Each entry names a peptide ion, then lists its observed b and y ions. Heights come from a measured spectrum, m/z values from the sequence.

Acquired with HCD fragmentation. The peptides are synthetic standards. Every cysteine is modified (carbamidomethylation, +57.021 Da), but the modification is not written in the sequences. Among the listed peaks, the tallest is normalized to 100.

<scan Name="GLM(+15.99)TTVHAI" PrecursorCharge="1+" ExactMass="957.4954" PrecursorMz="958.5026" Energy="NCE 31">
<mz>318.148 340.198 439.266 520.244 540.314 641.362 756.371 827.408</mz>
<intensity>10 100 14 7 9 9 36 24</intensity>
<ion>"b3" "y3" "y4" "b5" "y5" "y6" "b7" "b8"</ion>
</scan>

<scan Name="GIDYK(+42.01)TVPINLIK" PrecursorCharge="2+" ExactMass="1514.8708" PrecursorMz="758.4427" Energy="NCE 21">
<mz>147.113 171.113 260.197 286.140 373.281 449.203 487.324 534.345 615.876 619.309 673.390 697.461 720.356 796.529 819.425 897.577 1029.562 1067.682 1230.746 1256.688 1345.773 1369.773</mz>
<intensity>9 3 6 15 4 20 6 13 35 30 24 100 12 30 27 85 3 36 5 4 6 5</intensity>
<ion>"y1" "b2" "y2" "b3" "y3" "b4" "y4" "y9^2" "y10^2" "b5" "y11^2" "y6" "b6" "y7" "b7" "y8" "b9" "y9" "y10" "b11" "y11" "b12"</ion>
</scan>

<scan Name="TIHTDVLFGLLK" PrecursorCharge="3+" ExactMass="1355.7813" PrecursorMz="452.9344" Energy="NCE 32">
<mz>147.113 187.144 215.139 260.197 284.640 289.189 345.731 352.198 373.281 395.265 430.302 568.273 571.832 577.371 667.341 690.455 780.425</mz>
<intensity>22 8 1 39 9 9 1 23 10 1 69 73 1 100 63 15 9</intensity>
<ion>"y1" "y3^2" "b2" "y2" "b5^2" "y5^2" "y6^2" "b3" "y3" "y7^2" "y4" "b5" "y10^2" "y5" "b6" "y6" "b7"</ion>
</scan>

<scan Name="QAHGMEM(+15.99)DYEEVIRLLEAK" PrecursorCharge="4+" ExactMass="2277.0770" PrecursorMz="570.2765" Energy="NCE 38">
<mz>147.113 218.150 337.162 347.193 394.183 401.155 460.277 471.311 525.224 535.832 573.361 600.353 654.266 681.885 729.462 739.398 842.546 941.614 1199.699</mz>
<intensity>95 100 8 12 10 4 11 11 13 36 3 55 26 19 20 13 25 20 13</intensity>
<ion>"y1" "y2" "b3" "y3" "b4" "b7^2" "y4" "y8^2" "b5" "y9^2" "y5" "y10^2" "b6" "y11^2" "y6" "y12^2" "y7" "y8" "y10"</ion>
</scan>

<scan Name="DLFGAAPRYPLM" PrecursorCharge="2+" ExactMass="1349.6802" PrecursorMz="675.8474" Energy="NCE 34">
<mz>150.058 229.118 263.142 360.195 376.187 388.710 433.208 488.258 504.245 523.258 561.792 575.282 679.360 776.412 828.436 847.449 918.487 975.508 991.500 1088.552 1122.576 1201.636</mz>
<intensity>24 47 13 9 8 2 11 3 8 4 1 3 3 100 4 49 22 82 5 6 22 4</intensity>
<ion>"y1" "b2" "y2" "y3" "b3" "y6^2" "b4" "y9^2" "b5" "y4" "y10^2" "b6" "y5" "y6" "b8" "y7" "y8" "y9" "b9" "b10" "y10" "b11"</ion>
</scan>

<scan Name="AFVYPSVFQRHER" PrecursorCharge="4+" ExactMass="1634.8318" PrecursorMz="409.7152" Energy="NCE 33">
<mz>175.119 219.113 299.164 304.162 318.181 363.194 385.872 436.728 441.220 481.245 486.262 529.778 578.297 659.836 709.370</mz>
<intensity>20 22 2 3 11 4 16 32 8 2 22 51 100 21 3</intensity>
<ion>"y1" "b2" "y4^2" "y2" "b3" "y5^2" "y9^3" "y6^2" "y3" "b4" "y7^2" "y8^2" "b5" "y10^2" "y11^2"</ion>
</scan>

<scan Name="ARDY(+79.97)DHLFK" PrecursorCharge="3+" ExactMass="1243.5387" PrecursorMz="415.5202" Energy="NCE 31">
<mz>147.113 228.146 272.666 294.181 343.172 407.265 419.648 451.694 476.190 509.208 544.324 549.724 586.202 701.229 838.288 951.372</mz>
<intensity>32 3 11 16 13 10 100 1 17 1 3 5 7 39 39 1</intensity>
<ion>"y1" "b2" "y4^2" "y2" "b3" "y3" "b6^2" "y6^2" "b7^2" "y7^2" "y4" "b8^2" "b4" "b5" "b6" "b7"</ion>
</scan>

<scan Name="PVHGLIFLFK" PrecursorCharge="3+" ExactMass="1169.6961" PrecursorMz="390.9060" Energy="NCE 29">
<mz>147.113 167.597 196.108 252.650 277.670 294.181 309.192 334.187 382.726 391.209 407.265 487.795 504.293 537.329 554.334 617.377 667.418 764.445 837.523</mz>
<intensity>44 12 7 7 6 100 3 13 2 52 40 6 86 2 67 28 16 12 3</intensity>
<ion>"y1" "b3^2" "b4^2" "b5^2" "y4^2" "y2" "b6^2" "b3" "b7^2" "b4" "y3" "y8^2" "b5" "y9^2" "y4" "b6" "y5" "b7" "y7"</ion>
</scan>

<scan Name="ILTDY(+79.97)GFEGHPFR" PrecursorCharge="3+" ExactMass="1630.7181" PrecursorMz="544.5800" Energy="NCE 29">
<mz>175.119 227.175 307.164 419.240 473.730 556.299 595.245 613.320 652.758 703.282 742.363 759.824 889.432 946.453</mz>
<intensity>14 25 2 61 3 3 21 21 25 100 14 15 3 12</intensity>
<ion>"y1" "b2" "y5^2" "y3" "y8^2" "y4" "y9^2" "y5" "y10^2" "y11^2" "y6" "y12^2" "y7" "y8"</ion>
</scan>